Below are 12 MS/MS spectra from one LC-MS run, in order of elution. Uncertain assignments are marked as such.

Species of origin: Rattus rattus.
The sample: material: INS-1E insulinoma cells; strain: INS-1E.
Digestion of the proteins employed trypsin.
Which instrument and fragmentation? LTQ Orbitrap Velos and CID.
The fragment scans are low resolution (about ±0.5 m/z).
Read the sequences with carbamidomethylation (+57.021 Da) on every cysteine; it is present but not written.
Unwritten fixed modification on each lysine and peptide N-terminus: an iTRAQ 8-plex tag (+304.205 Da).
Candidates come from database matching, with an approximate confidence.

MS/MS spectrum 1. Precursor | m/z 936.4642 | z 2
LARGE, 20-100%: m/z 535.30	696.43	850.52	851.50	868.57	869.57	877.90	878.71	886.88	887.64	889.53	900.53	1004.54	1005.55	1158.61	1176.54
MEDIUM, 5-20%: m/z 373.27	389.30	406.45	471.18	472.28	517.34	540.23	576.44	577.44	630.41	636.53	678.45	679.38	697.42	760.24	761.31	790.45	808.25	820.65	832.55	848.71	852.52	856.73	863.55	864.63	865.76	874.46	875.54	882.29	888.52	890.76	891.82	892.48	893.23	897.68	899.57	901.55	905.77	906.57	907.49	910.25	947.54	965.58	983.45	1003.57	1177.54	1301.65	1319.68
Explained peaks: 696.43 y5, 1004.54 b6, 868.57 y7, 1176.54 b8, 535.30 b2, 889.53 b5, 1005.55 b6 iso1, 869.57 y7 iso1, 1158.61 b8-18, 697.42 y5 iso1, 1177.54 b8 iso1, 679.38 y5-17, 517.34 b2-18, 678.45 y5-18, 983.45 y8, 1319.68 y11-18
Match: TEPQEN[+0.9840]GDHREVR
Conf.: 98%
Calculated mass: 1870.9076 Da; Intensity explained: 45%; Cleavages seen: 4 of 12

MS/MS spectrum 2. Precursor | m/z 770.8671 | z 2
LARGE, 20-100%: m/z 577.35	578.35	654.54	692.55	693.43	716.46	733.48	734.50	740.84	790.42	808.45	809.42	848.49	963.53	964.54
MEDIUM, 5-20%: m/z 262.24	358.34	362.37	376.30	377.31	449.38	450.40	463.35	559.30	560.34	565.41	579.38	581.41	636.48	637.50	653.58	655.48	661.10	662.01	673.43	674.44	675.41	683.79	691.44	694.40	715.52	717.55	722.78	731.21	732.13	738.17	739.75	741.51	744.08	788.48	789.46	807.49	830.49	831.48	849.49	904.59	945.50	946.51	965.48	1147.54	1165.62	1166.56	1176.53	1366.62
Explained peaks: 693.43 b4, 808.45 b5, 577.35 y4, 733.48 y5, 848.49 y6, 734.50 y5 iso1, 964.54 b6, 963.53 y7, 790.42 b5-18, 809.42 b5 iso1, 716.46 y5-17, 376.30 y2-17, 849.49 y6 iso1, 675.41 b4-18, 694.40 b4 iso1, 946.51 b6-18 or y7-17, 560.34 b3-18 or y4-17, 559.30 y4-18, 945.50 y7-18, 831.48 y6-17, 830.49 y6-18, 717.55 y5-17 iso1, 362.37 b1, 358.34 y5-18(2+), 1366.62 b9, 965.48 b6 iso1, 463.35 b2
Match: GTDDDRPSW[+31.9898]R
Conf.: 90%
Calculated mass: 1539.7221 Da; Intensity explained: 56%; Cleavages seen: 7 of 9

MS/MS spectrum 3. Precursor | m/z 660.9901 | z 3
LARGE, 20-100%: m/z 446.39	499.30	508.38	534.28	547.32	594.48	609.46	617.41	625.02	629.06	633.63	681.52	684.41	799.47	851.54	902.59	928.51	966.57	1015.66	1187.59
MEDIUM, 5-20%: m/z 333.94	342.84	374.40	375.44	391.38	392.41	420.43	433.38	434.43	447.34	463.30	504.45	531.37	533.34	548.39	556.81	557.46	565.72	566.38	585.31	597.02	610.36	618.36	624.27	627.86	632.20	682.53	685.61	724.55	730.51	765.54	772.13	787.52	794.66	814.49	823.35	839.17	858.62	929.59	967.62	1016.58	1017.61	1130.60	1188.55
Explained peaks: 508.38 y9(2+), 534.28 b3, 547.32 y5, 681.52 b4, 1015.66 y9, 966.57 b7, 1187.59 y11, 799.47 y7, 684.41 y6, 594.48 y11(2+), 928.51 y8, 446.39 y4, 851.54 b6, 724.55 y13(2+), 548.39 y5 iso1, 565.72 y10(2+), 929.59 y8 iso1, 342.84 y6(2+), 463.30 b2, 1130.60 y10, 1188.55 y11 iso1, 1016.58 y9 iso1, 967.62 b7 iso1, 682.53 b4 iso1
Match: SAAM[+15.9949]LGN[+0.9840]SEDHTALSR
Conf.: 99%
Calculated mass: 1979.9525 Da; Intensity explained: 50%; Cleavages seen: 11 of 15

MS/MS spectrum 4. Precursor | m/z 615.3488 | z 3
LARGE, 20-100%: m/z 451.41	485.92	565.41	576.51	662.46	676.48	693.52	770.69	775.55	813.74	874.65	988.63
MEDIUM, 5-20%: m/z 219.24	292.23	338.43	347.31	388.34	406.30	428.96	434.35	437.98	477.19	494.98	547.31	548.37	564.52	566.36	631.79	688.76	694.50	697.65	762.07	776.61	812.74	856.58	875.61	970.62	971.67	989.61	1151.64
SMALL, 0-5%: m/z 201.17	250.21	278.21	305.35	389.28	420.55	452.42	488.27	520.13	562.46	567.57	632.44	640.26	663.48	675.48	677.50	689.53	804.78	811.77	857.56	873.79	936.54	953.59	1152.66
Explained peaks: 565.41 y2, 576.51 b7(2+), 874.65 b5, 775.55 b4, 988.63 b6, 693.52 y3, 451.41 y1, 676.48 y3-17, 662.46 b3, 485.92 y5(2+) or b6-18(2+), 875.61 b5 iso1, 428.96 y4(2+) or b5-18(2+), 989.61 b6 iso1, 697.65 b9(2+), 566.36 y2 iso1, 437.98 b5(2+), 856.58 y4, 970.62 y5, 776.61 b4 iso1, 694.50 y3 iso1, 547.31 b2 or y2-18, 388.34 b4(2+), 494.98 b6(2+), 434.35 b1, 1151.64 b7, 406.30 a1, 347.31 y3(2+), 953.59 y5-17, 857.56 y4 iso1, 675.48 y3-18, 677.50 y3-17 iso1, 452.42 y1 iso1, 1152.66 b7 iso1, 663.48 b3 iso1
Match: ELDLVNYQNK
Conf.: 99%
Calculated mass: 1843.0301 Da; Intensity explained: 78%; Cleavages seen: 8 of 9

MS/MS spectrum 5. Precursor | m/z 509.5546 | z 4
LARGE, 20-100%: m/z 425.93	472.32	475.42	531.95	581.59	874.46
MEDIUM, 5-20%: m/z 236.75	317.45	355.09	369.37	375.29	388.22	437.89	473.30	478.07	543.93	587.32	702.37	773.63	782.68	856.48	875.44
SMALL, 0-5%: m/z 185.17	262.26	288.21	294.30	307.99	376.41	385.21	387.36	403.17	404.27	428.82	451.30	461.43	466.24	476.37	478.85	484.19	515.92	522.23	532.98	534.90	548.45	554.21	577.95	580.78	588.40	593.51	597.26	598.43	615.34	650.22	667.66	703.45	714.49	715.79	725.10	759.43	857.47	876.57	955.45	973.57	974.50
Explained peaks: 531.95 b4(2+), 475.42 b3(2+), 874.46 y8, 581.59 b5(2+), 472.32 y4, 425.93 b2(2+), 437.89 y8(2+), 875.44 y8 iso1, 773.63 b9-18(2+), 543.93 y10(2+), 236.75 y4(2+), 782.68 b9(2+), 369.37 b1(2+), 587.32 y5, 375.29 y3, 473.30 y4 iso1, 702.37 y6, 973.57 y9, 593.51 y11(2+), 667.66 b7(2+), 725.10 b8(2+), 759.43 y7, 262.26 y2, 974.50 y9 iso1, 955.45 y9-18, 588.40 y5 iso1, 376.41 y3 iso1, 703.45 y6 iso1
Match: KLVIVN[+0.9840]GDDPLSR
Conf.: 98%
Calculated mass: 2034.1935 Da; Intensity explained: 79%; Cleavages seen: 11 of 12

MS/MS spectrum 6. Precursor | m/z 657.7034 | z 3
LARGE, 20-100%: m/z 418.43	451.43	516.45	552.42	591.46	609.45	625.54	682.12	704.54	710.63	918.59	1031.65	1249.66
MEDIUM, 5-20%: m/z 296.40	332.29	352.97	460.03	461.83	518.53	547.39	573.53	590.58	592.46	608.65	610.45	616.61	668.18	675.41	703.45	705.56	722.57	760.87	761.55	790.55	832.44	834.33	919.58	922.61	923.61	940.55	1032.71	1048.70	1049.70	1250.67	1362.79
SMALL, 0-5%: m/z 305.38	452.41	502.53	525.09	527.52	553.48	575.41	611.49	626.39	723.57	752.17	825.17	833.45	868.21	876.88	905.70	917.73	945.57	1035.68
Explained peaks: 609.45 y3, 625.54 b7(2+), 591.46 y7(2+), 516.45 b6(2+), 918.59 b5, 451.43 y1, 552.42 y2, 1249.66 b7, 710.63 b9(2+), 682.12 b8(2+), 418.43 b1, 1031.65 b6, 922.61 y5-18, 547.39 b2, 610.45 y3 iso1, 722.57 y4, 616.61 b7-18(2+), 1250.67 b7 iso1, 675.41 b3, 919.58 b5 iso1, 790.55 b4, 760.87 b10(2+), 460.03 b5(2+), 518.53 y6-18(2+), 1032.71 b6 iso1, 461.83 y5-18(2+), 1362.79 b8, 940.55 y5, 305.38 y3(2+), 553.48 y2 iso1, 452.41 y1 iso1, 527.52 y6(2+), 1035.68 y6-18, 723.57 y4 iso1
Match: LEQDQLW[+31.9898]IGTK
Conf.: 90%
Calculated mass: 1970.0934 Da; Intensity explained: 77%; Cleavages seen: 10 of 10

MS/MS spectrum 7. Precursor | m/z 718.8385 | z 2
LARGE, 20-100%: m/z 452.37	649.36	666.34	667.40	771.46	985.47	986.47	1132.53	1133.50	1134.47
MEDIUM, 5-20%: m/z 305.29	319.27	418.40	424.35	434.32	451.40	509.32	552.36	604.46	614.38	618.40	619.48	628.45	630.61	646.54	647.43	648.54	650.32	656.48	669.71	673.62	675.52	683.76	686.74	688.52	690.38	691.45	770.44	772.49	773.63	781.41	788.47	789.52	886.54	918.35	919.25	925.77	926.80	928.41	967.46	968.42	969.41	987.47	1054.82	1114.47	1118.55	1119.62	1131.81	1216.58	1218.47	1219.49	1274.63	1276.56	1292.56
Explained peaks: 985.47 y8, 666.34 y5, 649.36 y5-17, 771.46 b4, 452.37 b1, 986.47 y8 iso1, 667.40 y5 iso1, 319.27 y3, 772.49 b4 iso1, 1118.55 b6, 928.41 y7, 650.32 y5-17 iso1, 424.35 a1, 781.41 y6, 968.42 y8-17, 656.48 b3, 509.32 b2, 969.41 y8-17 iso1, 628.45 a3, 1119.62 b6 iso1, 967.46 y8-18
Match: FGFDW[+31.9898]ESGR
Conf.: 90%
Calculated mass: 1435.6675 Da; Intensity explained: 47%; Cleavages seen: 5 of 8

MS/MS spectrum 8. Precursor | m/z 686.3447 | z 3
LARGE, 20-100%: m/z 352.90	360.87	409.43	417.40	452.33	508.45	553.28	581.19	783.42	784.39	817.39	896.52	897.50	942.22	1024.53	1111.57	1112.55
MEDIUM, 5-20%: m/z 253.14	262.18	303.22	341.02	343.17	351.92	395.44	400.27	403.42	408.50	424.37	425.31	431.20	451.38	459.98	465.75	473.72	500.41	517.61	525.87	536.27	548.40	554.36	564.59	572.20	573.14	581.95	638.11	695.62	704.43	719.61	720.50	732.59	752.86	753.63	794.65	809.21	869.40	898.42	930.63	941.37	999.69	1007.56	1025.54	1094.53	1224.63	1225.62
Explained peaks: 783.42 y6, 360.87 b3(2+), 896.52 y7, 1111.57 y9, 417.40 b4(2+), 553.28 y4, 784.39 y6 iso1, 1112.55 y9 iso1, 897.50 y7 iso1, 452.33 b1, 942.22 b13(2+), 1024.53 y8, 425.31 y3, 1224.63 y10, 638.11 b8(2+), 517.61 b6(2+), 720.50 b3, 752.86 b10(2+), 554.36 y4 iso1, 1094.53 y9-17, 1025.54 y8 iso1, 303.22 b2(2+), 1225.62 y10 iso1, 424.37 a1, 695.62 b9(2+), 262.18 y2, 794.65 y13-18(2+)
Match: FH[+15.9949]DLLSQLDDQYSR
Conf.: 85%
Calculated mass: 2056.0168 Da; Intensity explained: 58%; Cleavages seen: 13 of 13

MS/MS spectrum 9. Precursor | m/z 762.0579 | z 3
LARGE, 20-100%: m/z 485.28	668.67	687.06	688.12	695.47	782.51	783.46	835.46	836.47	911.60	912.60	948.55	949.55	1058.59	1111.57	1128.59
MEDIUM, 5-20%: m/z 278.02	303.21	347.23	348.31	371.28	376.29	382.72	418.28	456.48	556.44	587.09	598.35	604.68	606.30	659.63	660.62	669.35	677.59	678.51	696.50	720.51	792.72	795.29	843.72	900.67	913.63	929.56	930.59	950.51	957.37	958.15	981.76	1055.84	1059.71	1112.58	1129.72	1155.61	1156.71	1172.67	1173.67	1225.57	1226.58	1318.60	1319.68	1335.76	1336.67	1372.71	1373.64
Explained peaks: -
Match: no confident match

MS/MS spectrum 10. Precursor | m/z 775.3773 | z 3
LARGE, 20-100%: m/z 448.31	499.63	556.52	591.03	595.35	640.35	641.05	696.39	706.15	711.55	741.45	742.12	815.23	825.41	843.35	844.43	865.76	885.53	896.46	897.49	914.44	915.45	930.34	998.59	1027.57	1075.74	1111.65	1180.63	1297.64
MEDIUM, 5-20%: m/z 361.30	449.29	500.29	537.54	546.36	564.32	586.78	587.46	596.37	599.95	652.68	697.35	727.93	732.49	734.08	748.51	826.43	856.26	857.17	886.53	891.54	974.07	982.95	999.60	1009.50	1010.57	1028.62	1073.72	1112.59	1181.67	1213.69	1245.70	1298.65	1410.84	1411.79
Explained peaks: 448.31 y4, 696.39 y6, 595.35 y5, 865.76 b13(2+), 1075.74 b17(2+), 815.23 b12(2+), 697.35 y6 iso1, 449.29 y4 iso1, 361.30 y3, 857.17 y16(2+), 982.95 b15(2+), 596.37 y5 iso1
Match: CFAADIISVLAM[+31.9898]TM[+15.9949]SGER
Conf.: 40%

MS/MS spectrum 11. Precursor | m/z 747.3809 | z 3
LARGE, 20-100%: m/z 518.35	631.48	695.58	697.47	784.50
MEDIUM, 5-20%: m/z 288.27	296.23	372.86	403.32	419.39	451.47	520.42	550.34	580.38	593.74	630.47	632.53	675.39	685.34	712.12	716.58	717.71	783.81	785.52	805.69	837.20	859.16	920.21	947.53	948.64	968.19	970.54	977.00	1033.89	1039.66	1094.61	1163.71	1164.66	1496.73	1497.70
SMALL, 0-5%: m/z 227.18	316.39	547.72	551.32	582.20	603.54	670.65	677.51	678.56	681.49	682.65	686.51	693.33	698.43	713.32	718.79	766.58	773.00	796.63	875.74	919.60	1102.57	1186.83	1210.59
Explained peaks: 631.48 b3, 784.50 y6, 518.35 b2, 697.47 y5, 785.52 y6 iso1, 550.34 y4, 947.53 y7, 837.20 b11-18(2+), 632.53 b3 iso1, 716.58 a4, 419.39 b1, 403.32 y3, 948.64 y7 iso1, 288.27 y2, 1496.73 y11, 372.86 b4(2+), 968.19 b13-18(2+), 1094.61 y8, 805.69 y12(2+), 1497.70 y11 iso1, 977.00 b13(2+), 603.54 a3, 919.60 b12(2+), 551.32 y4 iso1, 698.43 y5 iso1
Match: NVLLP[+15.9949]ECFYSFFDLR
Conf.: 70%

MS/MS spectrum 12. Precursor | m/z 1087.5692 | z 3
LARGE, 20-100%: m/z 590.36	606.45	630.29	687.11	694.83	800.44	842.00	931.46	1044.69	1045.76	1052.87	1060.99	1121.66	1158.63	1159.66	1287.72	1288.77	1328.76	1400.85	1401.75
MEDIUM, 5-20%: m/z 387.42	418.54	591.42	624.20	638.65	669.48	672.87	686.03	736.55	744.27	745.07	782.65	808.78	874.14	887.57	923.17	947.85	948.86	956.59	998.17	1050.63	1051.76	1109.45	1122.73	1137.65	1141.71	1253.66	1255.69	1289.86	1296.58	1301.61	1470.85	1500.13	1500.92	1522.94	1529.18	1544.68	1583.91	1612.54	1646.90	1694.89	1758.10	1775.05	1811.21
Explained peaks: 1044.69 y9, 1158.63 y10, 1159.66 y10 iso1, 590.36 b3, 1045.76 y9 iso1, 800.44 y7, 1400.85 y12, 1401.75 y12 iso1, 1121.66 b8, 931.46 b14(2+), 744.27 b11(2+), 1050.63 b7, 1109.45 b17(2+), 1775.05 y15, 1646.90 y14, 1122.73 b8 iso1, 887.57 b6, 387.42 y3, 591.42 b3 iso1, 669.48 b4-18 or y6-18, 1141.71 y10-17
Match: LGDPAEYAH[+15.9949]LVQM[+15.9949]VIENPFLNGEVIR
Conf.: 65%